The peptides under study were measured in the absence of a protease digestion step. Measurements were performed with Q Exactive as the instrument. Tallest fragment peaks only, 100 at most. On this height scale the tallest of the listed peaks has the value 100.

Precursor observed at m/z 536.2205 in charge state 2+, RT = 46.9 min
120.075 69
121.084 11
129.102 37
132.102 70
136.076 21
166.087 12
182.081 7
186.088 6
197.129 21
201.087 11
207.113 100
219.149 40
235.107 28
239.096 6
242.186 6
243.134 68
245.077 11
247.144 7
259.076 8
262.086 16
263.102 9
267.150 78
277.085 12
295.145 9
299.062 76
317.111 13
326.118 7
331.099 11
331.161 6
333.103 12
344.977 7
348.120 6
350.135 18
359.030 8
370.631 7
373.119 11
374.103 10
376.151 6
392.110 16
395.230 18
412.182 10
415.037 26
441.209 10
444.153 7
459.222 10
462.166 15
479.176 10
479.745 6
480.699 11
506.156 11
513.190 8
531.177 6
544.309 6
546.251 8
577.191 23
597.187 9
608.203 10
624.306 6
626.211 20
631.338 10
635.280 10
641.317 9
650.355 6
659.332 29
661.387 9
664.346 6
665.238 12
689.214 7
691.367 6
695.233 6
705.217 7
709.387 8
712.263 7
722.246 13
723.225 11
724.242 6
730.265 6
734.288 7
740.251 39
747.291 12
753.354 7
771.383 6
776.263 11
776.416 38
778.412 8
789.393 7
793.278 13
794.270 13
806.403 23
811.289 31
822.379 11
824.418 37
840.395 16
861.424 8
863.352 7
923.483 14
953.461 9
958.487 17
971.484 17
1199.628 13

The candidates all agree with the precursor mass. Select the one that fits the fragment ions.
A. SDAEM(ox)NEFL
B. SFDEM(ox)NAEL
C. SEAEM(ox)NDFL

B.

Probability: 99%
Interpreted peaks: {"y1 +L": 132.102, "b2 +SF": 235.107, "b3 +D": 350.135, "b4 +E": 479.176, "b5 +M(ox)": 626.211, "b6 +N": 740.251, "b7 +A": 811.289, "y2-H2O": 243.134, "b5-H2O": 608.203, "b6-H2O": 722.246, "b6-NH3": 723.225, "b7-CH4SO": 747.291, "b7-H2O": 793.278, "b7-NH3": 794.270, "a2": 207.113, "a6": 712.263, "int DEM(ox)-H2O": 374.103, "int DEM(ox)": 392.110, "int EM(ox)NA": 462.166, "int DEM(ox)N": 506.156}
Likely also present: VFDNSIKTF (2+), giving y1 166.087, b2 247.144, y3 395.230, y6 709.387, y7 824.418, y8 971.484